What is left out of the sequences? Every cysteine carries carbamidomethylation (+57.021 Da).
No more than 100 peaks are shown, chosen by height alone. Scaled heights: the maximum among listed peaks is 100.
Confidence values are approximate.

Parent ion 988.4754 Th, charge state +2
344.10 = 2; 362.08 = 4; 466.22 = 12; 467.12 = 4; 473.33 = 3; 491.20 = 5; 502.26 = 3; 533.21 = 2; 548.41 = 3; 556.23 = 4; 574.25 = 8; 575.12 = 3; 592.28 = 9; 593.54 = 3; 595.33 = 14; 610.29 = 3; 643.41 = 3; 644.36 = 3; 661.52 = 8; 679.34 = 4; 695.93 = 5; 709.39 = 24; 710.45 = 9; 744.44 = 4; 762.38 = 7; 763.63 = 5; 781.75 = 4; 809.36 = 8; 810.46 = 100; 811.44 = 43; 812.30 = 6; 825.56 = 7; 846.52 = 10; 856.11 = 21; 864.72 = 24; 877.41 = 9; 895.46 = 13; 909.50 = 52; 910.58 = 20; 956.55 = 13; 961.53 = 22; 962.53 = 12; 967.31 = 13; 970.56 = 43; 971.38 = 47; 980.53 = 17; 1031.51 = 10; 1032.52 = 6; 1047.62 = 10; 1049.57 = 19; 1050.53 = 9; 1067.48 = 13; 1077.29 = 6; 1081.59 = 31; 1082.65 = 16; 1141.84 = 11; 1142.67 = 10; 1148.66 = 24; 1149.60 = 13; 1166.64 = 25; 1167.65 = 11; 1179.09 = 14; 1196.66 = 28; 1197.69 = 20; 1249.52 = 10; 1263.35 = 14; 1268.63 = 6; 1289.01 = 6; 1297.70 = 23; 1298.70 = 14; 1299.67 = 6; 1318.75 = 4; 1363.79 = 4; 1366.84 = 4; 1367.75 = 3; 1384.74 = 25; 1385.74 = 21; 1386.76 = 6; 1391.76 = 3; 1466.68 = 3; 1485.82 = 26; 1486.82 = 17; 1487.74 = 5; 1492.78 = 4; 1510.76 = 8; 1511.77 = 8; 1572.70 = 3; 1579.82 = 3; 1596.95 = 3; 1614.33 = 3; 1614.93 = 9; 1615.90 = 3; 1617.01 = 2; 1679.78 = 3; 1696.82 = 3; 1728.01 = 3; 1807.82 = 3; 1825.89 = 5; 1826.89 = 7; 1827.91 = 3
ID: TFLETSTDTAVTNEWEK(+4) - confident
Formula: C86H126[2H]4N20O33; Theoretical neutral mass: 1974.9360 Da; Share of listed intensity explained: 65%; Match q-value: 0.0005; Protein match: Band 4.1-like protein 3 (EPB41L3, Q9Y2J2); Protein positions: 741-757; Measured neutral mass: 1974.936 Da; Stretches of unproven order: T1-F2
Peak labels:
m/z 466.22: y3
m/z 595.33: y4
m/z 709.39: y5
m/z 810.46: y6
m/z 909.50: y7
m/z 980.53: y8
m/z 1081.59: y9
m/z 1196.66: y10
m/z 1297.70: y11
m/z 1384.74: y12
m/z 1485.82: y13
m/z 1614.93: y14
m/z 1728.01: y15
m/z 864.72: y15++
m/z 592.28: b5
m/z 679.34: b6
m/z 895.46: b8
m/z 1067.48: b10
m/z 1166.64: b11
m/z 1510.76: b14
m/z 1696.82: b15
m/z 1825.89: b16
m/z 1366.84: y12-H2O
m/z 1596.95: y14-H2O
m/z 473.33: b4-H2O
m/z 661.52: b6-H2O
m/z 762.38: b7-H2O
m/z 877.41: b8-H2O
m/z 1049.57: b10-H2O
m/z 1148.66: b11-H2O
m/z 1363.79: b13-H2O
m/z 1492.78: b14-H2O
m/z 1679.78: b15-NH3
m/z 1807.82: b16-H2O
m/z 467.12: y3 iso1
m/z 710.45: y5 iso1
m/z 811.44: y6 iso1
m/z 910.58: y7 iso1
m/z 1050.53: b10-H2O iso1
m/z 1082.65: y9 iso1
m/z 1149.60: b11-H2O iso1
m/z 1167.65: b11 iso1
m/z 1197.69: y10 iso1
m/z 1298.70: y11 iso1
m/z 1385.74: y12 iso1
m/z 1486.82: y13 iso1
m/z 1511.77: b14 iso1
m/z 1615.90: y14 iso1
m/z 1826.89: b16 iso1

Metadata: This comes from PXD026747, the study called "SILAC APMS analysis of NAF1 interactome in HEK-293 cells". Organism: Homo sapiens. The sample: strain: Flp-In T-REx 293; material: cells; time: 3 h induction. Protein digestion was performed with trypsin. For these measurements the instrument was LTQ Orbitrap Elite. Fragment m/z values are accurate only to about 0.5.